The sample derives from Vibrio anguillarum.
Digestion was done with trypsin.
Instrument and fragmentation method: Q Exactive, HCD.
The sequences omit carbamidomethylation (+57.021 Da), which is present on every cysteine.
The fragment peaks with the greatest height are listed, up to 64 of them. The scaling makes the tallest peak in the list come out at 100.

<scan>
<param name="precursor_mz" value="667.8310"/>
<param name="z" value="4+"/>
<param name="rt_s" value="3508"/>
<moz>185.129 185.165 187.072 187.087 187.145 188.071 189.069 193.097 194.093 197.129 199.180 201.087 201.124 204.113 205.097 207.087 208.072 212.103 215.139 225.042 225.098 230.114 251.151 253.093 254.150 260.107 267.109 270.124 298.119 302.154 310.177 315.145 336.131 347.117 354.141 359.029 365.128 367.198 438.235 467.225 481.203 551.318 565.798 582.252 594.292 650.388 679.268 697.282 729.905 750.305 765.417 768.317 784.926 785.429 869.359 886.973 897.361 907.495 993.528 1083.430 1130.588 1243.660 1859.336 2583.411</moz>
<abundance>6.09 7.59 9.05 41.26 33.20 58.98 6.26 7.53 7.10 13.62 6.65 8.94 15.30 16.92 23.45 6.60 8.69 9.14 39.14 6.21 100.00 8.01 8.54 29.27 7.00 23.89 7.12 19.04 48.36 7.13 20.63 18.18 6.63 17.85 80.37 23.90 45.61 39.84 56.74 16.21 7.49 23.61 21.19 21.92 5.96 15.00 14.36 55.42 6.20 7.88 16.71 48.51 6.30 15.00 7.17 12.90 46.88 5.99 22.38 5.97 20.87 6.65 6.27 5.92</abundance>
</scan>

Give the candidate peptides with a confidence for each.
SHELDDAEWQTLLHDLDVIAGYK
Certainty: 99%

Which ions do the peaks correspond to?
185.129 -> internal-IA | 187.072 -> internal-DA | 187.145 -> internal-TL-CO | 197.129 -> internal-TL-H2O | 201.087 -> internal-AE | 207.087 -> b2-H2O | 212.103 -> internal-QT-H2O | 215.139 -> internal-TL | 225.098 -> b2 | 230.114 -> internal-QT | 251.151 -> internal-LH | 253.093 -> internal-HD | 267.109 -> internal-HE | 310.177 -> y2 | 315.145 -> internal-WQ | 336.131 -> b3-H2O | 354.141 -> b3 | 367.198 -> y3 | 438.235 -> y4 | 467.225 -> b4 | 481.203 -> internal-HDLD | 551.318 -> y5 | 565.798 -> y10²⁺ | 582.252 -> b5 | 650.388 -> y6 | 679.268 -> b6-H2O | 697.282 -> b6 | 750.305 -> b7-H2O | 765.417 -> y7 | 768.317 -> b7 | 784.926 -> y14-NH3²⁺ | 897.361 -> b8 | 993.528 -> y9 | 1083.430 -> b9 | 1130.588 -> y10 | 1243.660 -> y11

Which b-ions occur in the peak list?
b2, b3, b4, b5, b6, b7, b8 and b9.